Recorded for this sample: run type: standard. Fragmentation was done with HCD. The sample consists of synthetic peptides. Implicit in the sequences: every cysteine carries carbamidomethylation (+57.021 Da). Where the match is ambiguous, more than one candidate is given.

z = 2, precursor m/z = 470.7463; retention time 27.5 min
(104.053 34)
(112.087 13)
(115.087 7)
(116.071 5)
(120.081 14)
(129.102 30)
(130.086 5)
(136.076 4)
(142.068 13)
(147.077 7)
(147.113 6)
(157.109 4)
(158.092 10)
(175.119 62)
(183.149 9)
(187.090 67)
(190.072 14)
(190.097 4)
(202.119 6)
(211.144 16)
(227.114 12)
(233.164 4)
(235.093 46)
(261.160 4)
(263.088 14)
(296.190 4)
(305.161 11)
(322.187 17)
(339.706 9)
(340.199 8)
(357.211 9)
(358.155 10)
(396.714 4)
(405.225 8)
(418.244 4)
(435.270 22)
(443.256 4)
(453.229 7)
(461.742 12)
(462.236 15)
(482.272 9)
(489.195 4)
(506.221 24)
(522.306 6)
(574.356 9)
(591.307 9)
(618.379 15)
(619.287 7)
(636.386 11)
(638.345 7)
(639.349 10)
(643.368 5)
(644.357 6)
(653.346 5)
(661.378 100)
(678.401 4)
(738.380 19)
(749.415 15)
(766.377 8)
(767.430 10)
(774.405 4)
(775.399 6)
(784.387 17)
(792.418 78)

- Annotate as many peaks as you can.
  - y1 +R, 175.119
- y2 +F, 322.187
- y3 +I, 435.270
- y4^2+ +R, 296.190
- y5 +S, 678.401
- y5^2+, 339.706
- y6^2+ +M, 405.225
- b2 +MM, 263.088
- b4 +SR, 506.221
- b6 +IF, 766.377
- y1-H2O, 157.109
- y1-NH3, 158.092
- y2-NH3, 305.161
- y3-NH3, 418.244
- y5-NH3, 661.378
- y6-NH3, 792.418
- y6-NH3^2+, 396.714
- b4-NH3, 489.195
- a2, 235.093
- a6, 738.380
- parent-H2O^2+, 461.742
- parent-NH3^2+, 462.236
- internal IF-CO, 233.164
- internal IF, 261.160
- imm(M), 104.053
- imm(R-NH3), 112.087
- imm(F), 120.081

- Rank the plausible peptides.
  MMSRIFR
Confidence in the match: very high

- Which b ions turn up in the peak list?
  b2, b4 and b6.

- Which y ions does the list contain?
  y1, y2, y3, y4, y5 and y6.

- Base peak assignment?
  The ion y5-NH3 accounts for m/z 661.378: the last 5 residues (SRIFR), charge 1+ after loss of ammonia.